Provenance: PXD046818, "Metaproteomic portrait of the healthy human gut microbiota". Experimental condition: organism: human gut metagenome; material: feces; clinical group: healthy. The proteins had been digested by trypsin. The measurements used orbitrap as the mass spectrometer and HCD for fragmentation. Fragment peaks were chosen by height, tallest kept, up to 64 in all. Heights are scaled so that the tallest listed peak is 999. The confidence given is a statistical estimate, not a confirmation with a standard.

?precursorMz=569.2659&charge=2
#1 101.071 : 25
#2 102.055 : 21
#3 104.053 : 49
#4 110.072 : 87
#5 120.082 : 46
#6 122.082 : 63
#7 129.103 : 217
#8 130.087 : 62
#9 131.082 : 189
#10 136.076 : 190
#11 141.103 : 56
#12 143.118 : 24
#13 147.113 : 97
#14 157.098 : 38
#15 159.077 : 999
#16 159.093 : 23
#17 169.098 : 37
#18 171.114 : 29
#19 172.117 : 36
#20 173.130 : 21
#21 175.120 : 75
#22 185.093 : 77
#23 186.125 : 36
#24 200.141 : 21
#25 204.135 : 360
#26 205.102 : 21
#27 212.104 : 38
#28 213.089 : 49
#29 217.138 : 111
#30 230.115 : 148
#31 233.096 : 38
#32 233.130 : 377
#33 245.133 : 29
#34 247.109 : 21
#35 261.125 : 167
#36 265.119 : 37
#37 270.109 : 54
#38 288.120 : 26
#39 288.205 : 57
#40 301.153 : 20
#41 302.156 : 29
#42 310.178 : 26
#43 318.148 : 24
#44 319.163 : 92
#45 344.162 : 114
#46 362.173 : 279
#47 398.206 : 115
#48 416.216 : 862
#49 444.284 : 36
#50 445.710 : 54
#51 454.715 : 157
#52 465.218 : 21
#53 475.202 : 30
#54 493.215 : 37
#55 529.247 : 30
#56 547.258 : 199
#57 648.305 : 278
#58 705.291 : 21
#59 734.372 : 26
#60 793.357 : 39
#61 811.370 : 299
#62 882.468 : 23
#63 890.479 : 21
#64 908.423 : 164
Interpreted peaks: 147.113 -> y1 +K, 204.135 -> y2 +G, 319.163 -> y3 +D, 416.216 -> y4 +P, 547.258 -> y5 +M, 648.305 -> y6 +T, 811.370 -> y7 +Y, 908.423 -> y8 +P, 454.715 -> y8^2+, 159.077 -> b2 +TG, 230.115 -> b3 +A, 129.103 -> y1-H2O, 130.087 -> y1-NH3, 186.125 -> y2-H2O, 301.153 -> y3-H2O, 398.206 -> y4-H2O, 529.247 -> y5-H2O, 793.357 -> y7-H2O, 445.710 -> y8-H2O^2+, 212.104 -> b3-H2O, 131.082 -> a2, 141.103 -> internal-AP-CO, 169.098 -> internal-AP, 185.093 -> internal-PD-CO, 205.102 -> internal-TM-CO, 213.089 -> internal-PD, 233.096 -> internal-TM, 233.130 -> internal-PY-CO, 247.109 -> internal-YT-H2O, 261.125 -> internal-PY, 265.119 -> internal-YT, 270.109 -> internal-PDG, 344.162 -> internal-PYT-H2O, 362.173 -> internal-PYT, 493.215 -> internal-PYTM, 705.291 -> internal-PYTMPD, 104.053 -> imm(M), 136.076 -> imm(Y)
Suggested sequence: TGAPYTMPDGK
Assignment confidence: 0.99
Could also be: -
Mods: none
Monoisotopic mass: 1136.5172 Da
Bond coverage: 9 of 10
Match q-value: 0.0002
Observed mass: 1136.517 Da